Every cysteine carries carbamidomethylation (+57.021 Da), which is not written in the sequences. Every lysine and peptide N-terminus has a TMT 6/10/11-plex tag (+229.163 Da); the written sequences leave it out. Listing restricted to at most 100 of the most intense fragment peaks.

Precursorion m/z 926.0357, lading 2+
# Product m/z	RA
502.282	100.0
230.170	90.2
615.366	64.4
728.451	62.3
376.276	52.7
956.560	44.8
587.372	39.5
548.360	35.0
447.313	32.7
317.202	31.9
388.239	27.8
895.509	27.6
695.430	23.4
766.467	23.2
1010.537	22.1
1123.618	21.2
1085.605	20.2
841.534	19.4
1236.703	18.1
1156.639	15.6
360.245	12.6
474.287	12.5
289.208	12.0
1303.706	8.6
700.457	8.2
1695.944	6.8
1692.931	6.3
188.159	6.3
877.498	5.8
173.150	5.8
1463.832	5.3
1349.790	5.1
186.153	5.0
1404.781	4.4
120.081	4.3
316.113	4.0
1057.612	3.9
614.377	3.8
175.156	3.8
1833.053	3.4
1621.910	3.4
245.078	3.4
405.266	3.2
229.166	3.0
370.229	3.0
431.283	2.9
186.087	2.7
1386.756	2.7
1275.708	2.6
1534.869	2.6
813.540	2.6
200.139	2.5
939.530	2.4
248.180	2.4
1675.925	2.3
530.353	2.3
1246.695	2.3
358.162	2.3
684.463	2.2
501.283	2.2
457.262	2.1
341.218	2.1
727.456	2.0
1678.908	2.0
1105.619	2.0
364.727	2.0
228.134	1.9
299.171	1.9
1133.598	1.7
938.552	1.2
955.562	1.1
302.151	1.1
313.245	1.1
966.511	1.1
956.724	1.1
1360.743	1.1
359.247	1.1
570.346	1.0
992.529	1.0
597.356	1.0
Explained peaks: 120.08 is immonium F, 186.09 is internal AN, 200.14 is internal NI-CO, 228.13 is internal NI, 230.17 is cleaved tag, 245.08 is internal DE, 289.21 is a_1, 299.17 is internal ANI, 316.11 is internal DEA, 317.20 is b_1, 341.22 is internal NIL, 358.16 is internal LDE, 359.25 is y_1-NH3, 360.25 is a_2, 370.23 is b_2-H2O, 376.28 is y_1, 388.24 is b_2, 447.31 is y_2, 474.29 is a_3, 502.28 is b_3, 530.35 is y_3-H2O, 548.36 is y_3, 587.37 is a_4, 597.36 is b_4-H2O, 615.37 is b_4, 695.43 is y_4, 700.46 is a_5, 728.45 is b_5, 766.47 is y_5, 813.54 is a_6, 841.53 is b_6, 877.50 is y_6-H2O, 895.51 is y_6, 938.55 is b_7-H2O, 939.53 is b_7-NH3, 956.56 is b_7, 992.53 is y_7-H2O, 1010.54 is y_7, 1057.61 is a_8, 1085.61 is b_8, 1105.62 is y_8-H2O, 1123.62 is y_8, 1156.64 is b_9, 1236.70 is y_9, 1275.71 is a_10, 1303.71 is b_10, 1349.79 is y_10, 1386.76 is b_11-H2O, 1463.83 is y_11, 1534.87 is y_12
Match: SANILLDEAFTAK (confidence 99%)
Elemental formula: C78[13C]8H141N17[15N]2O25; Calculated mass: 1850.0555 Da; Bond coverage: 12 of 12; Protein match: Interleukin-1 receptor-associated kinase 4 (IRAK4, Q9NWZ3); Position in protein: 314-326; Species: Homo sapiens; Precursor neutral mass: 1850.057 Da

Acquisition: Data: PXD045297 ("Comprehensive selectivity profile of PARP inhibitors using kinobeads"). The material is from Homo sapiens. Recorded for this sample: material: lysate mix of HEK293, K-562, HepG2 cells and placenta; method: kinobeads pull-down, TMT labelled. Protein cleavage by trypsin.